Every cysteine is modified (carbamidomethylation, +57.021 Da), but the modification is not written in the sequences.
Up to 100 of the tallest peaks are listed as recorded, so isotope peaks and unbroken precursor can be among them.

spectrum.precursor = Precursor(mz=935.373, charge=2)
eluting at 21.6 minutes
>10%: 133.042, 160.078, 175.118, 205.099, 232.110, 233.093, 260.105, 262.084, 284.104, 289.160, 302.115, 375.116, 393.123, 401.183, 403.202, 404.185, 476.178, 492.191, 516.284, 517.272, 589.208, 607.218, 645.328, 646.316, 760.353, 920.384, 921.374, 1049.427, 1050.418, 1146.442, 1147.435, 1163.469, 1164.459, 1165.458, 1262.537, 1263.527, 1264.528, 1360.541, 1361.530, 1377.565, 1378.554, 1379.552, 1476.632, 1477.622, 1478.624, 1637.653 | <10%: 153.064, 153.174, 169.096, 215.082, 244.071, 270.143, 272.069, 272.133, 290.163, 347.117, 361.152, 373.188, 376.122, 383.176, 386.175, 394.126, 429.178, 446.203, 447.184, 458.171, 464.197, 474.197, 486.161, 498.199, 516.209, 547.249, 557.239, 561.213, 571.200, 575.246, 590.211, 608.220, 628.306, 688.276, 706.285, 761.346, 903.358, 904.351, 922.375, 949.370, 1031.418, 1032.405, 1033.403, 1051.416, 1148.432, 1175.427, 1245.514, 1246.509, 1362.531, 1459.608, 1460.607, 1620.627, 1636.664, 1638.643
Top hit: MTCVDVN(deam)ECDELNNR
ID confidence: 55%
Other possibilities: MTCVDVNECDELNNR via the M+1 peak (prob. 25%); MTCVDVNECDELN(deam)NR (prob. 15%)
Protein: Latent-transforming growth factor beta-binding protein 1 (LTBP1, Q14766)
Taxon: Homo sapiens
Precursor neutral mass: 1868.731 Da
Fragment matches for the first candidate:
| m/z | ion |
|---|---|
| 133.042 | imm(C(cam)) |
| 175.118 | y_1 |
| 205.099 | a_2 |
| 215.082 | b_2-H2O |
| 232.110 | int CV-CO |
| 233.093 | b_2 |
| 260.105 | int CV |
| 262.084 | int TC |
| 272.133 | y_2-NH3 |
| 289.160 | y_2 |
| 290.163 | y_2 isotope |
| 361.152 | int TCV |
| 375.116 | b_3-H2O |
| 376.122 | b_3-H2O isotope |
| 386.175 | y_3-NH3 |
| 393.123 | b_3 |
| 394.126 | b_3 isotope |
| 403.202 | y_3 |
| 464.197 | a_4 |
| 474.197 | int CVDV |
| 476.178 | int TCVD |
| 492.191 | b_4 |
| 516.209 | y_8-H2O++ |
| 516.284 | y_4 |
| 589.208 | b_5-H2O |
| 590.211 | b_5-H2O isotope |
| 607.218 | b_5 |
| 608.220 | b_5 isotope |
| 628.306 | y_5-NH3 |
| 645.328 | y_5 |
| 688.276 | b_6-H2O |
| 706.285 | b_6 |
| 760.353 | y_6 |
| 903.358 | y_7-NH3 |
| 920.384 | y_7 |
| 1031.418 | y_8-H2O |
| 1032.405 | y_8-NH3 |
| 1033.403 | y_8-NH3 isotope |
| 1049.427 | y_8 |
| 1146.442 | y_9-H2O |
| 1164.459 | y_9 |
| 1165.458 | y_9 isotope |
| 1245.514 | y_10-H2O |
| 1246.509 | y_10-H2O isotope |
| 1263.527 | y_10 |
| 1264.528 | y_10 isotope |
| 1360.541 | y_11-H2O |
| 1361.530 | y_11-NH3 |
| 1362.531 | y_11-NH3 isotope |
| 1378.554 | y_11 |
| 1379.552 | y_11 isotope |
| 1459.608 | y_12-H2O |
| 1460.607 | y_12-H2O isotope |
| 1477.622 | y_12 |
| 1478.624 | y_12 isotope |
| 1620.627 | y_13-NH3 |
| 1637.653 | y_13 |
| 1638.643 | y_13 isotope |

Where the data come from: In terms of species, the sample is from Homo sapiens. Sample details: strain: HEK293T; material: recombinant protein purified from conditioned medium; genotype: wild type; protein: LTBP1. Digestion protease: trypsin. Setup: Q Exactive, HCD.